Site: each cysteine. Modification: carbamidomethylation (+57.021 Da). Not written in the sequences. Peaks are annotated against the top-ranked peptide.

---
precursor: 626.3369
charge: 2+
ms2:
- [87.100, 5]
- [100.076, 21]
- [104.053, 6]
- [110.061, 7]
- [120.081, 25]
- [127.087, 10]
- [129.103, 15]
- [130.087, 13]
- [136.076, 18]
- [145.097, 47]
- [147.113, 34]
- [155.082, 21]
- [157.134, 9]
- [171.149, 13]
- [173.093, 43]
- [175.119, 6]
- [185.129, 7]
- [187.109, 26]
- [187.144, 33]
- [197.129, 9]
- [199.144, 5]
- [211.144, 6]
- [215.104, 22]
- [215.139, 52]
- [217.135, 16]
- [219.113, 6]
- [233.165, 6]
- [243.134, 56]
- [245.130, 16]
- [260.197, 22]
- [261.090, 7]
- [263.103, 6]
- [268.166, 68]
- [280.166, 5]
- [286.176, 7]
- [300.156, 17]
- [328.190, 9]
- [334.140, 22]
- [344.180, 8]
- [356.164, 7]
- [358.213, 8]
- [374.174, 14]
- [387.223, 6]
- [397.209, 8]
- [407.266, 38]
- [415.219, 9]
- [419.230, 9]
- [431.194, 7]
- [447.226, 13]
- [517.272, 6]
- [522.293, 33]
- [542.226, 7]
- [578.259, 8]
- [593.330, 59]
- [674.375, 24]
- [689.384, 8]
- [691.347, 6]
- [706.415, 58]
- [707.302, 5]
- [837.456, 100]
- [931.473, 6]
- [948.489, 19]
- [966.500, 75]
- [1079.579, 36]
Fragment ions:
- 147.113: y1
- 260.197: y2
- 407.266: y3
- 522.293: y4
- 593.330: y5
- 706.415: y6
- 837.456: y7
- 419.230: y7^2+
- 966.500: y8
- 1079.579: y9
- 173.093: b2
- 286.176: b3
- 415.219: b4
- 129.103: y1-H2O
- 130.087: y1-NH3
- 689.384: y6-NH3
- 948.489: y8-H2O
- 155.082: b2-H2O
- 268.166: b3-H2O
- 397.209: b4-H2O
- 145.097: a2
- 387.223: a4
- 157.134: internal-LA-CO
- 185.129: internal-LA
- 187.144: internal-TL-CO
- 197.129: internal-TL-H2O
- 215.139: internal-TL
- 243.134: internal-LE
- 261.090: internal-EM
- 263.103: internal-DF
- 300.156: internal-LAD
- 334.140: internal-ADF
- 344.180: internal-TLE
- 356.164: internal-LEM-H2O
- 374.174: internal-LEM
- 431.194: internal-MLAD
- 447.226: internal-LADF
- 104.053: imm M
- 120.081: imm F
Best candidate: ATLEMLADFLK
Probability: 99%
Calculated mass: 1250.6581 Da
Precursor mass error: +0.9 ppm
Intensity explained: 79%
Backbone bonds with an ion: 9 of 10
Protein: Ubiquitin-activating enzyme E1 1 (SMACR_01774, A0A8S9A3E3)
Protein positions: 662-672
Taxon: Sordaria macrospora
Order not fixed by the main ion series: A1-T2

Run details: This sample is of Sordaria macrospora origin. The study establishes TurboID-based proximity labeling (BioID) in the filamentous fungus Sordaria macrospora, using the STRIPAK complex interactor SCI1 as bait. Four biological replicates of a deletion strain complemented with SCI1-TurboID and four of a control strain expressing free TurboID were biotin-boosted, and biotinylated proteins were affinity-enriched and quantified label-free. Recorded for this sample: material: mycelium; medium: Sordaria Westergaard's medium with 50 nM biotin and 40 mg/L arginine; time: 4 days growth; treatment: biotin boost 10 µM, 30 min; extract: biotin affinity purification (Strep-Tactin). Proteolysis was carried out with trypsin. The mass spectrometer used for acquisition was Q Exactive HF. Multiply charged fragments may be listed at their singly charged m/z, since the data were charge-deconvoluted.